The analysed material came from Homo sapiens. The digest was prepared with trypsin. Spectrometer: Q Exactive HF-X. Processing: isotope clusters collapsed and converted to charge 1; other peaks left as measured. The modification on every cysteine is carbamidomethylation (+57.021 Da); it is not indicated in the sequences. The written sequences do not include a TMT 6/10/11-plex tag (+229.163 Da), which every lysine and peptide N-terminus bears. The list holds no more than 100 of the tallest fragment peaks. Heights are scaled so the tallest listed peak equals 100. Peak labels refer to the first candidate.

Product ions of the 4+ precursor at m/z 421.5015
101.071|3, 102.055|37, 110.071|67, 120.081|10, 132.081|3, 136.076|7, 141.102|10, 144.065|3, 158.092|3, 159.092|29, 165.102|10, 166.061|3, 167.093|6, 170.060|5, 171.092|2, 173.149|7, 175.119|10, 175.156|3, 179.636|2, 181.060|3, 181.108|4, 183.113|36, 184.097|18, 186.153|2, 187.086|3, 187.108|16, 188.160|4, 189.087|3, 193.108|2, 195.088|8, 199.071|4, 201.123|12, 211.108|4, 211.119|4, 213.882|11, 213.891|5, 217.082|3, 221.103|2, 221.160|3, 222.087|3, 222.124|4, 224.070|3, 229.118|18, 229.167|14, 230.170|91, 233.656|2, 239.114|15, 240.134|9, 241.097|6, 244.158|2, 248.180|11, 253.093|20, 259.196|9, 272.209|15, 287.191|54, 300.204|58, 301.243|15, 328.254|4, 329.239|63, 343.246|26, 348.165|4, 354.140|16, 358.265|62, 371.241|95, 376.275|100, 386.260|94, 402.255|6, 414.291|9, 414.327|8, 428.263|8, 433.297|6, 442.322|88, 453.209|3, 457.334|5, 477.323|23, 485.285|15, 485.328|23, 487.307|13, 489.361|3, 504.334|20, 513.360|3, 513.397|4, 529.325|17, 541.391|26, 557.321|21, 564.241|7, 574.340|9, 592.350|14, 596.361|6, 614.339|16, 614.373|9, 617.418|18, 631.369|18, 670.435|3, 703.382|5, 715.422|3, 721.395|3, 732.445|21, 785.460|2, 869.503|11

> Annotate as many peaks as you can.
y1 +K (376.275); y2 +Q (504.334); y3 +L (617.418); y4 +D (732.445); y5 +H (869.503); b1 +G (287.191); b2 +V (386.260); b3 +V (485.328); b4 +E (614.373); y2-NH3 (487.307); y2-NH3++ (244.158); y4-NH3 (715.422); b4-H2O (596.361); a1 (259.196); a2 (358.265); a3 (457.334); int. THD (354.140); int. VTHD (453.209); imm(Q) (101.071); imm(E) (102.055); imm(H) (110.071); intact tag (230.170)

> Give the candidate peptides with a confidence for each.
GVVEVTHDLQK (99%)

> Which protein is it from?
Serpin H1 (SERPINH1, P50454), residues 309 to 319.

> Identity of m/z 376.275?
The peak at m/z 376.275 comes from y1, that is, the last residue (K), charge 1+.